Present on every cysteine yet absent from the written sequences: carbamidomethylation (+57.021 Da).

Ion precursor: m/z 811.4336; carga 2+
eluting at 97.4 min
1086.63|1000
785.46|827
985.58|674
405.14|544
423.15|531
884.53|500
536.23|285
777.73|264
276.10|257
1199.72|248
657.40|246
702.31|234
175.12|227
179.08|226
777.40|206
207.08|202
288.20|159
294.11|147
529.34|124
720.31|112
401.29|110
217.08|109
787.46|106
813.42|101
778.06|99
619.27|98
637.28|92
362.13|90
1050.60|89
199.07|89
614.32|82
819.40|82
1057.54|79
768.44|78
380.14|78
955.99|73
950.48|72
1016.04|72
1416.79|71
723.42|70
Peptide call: (+43.01)-YSELTTVQQQLIR (confidence 99%)
Intensity explained: 80%; Protein: Exportin-T (XPOT, O43592); Residues: 68-80; Taxon: Homo sapiens; Measured neutral mass: 1620.853 Da; Residues whose order the peaks leave open: none
Marked peaks:
y1 175.12
y2 288.20
y3 401.29
y4 529.34
y5 657.40
y6 785.46
y7 884.53
y8 985.58
y9 1086.63
y10 1199.72
b1 207.08
b2 294.11
b3 423.15
b4 536.23
b5 637.28
y6-NH3 768.44
b2-H2O 276.10
b3-H2O 405.14
b5-H2O 619.27
b6-H2O 720.31
b7-H2O 819.40
a1 179.08
internal SE-H2O 199.07
internal SE 217.08

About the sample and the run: The sample derives from Homo sapiens. The sample: strain: NB4; material: cells; medium: RPMI-1640; method: label-free nanoLC-MS/MS, Q Exactive, Top10 HCD. The protein sample was treated with trypsin for digestion. Method used for fragmentation: HCD.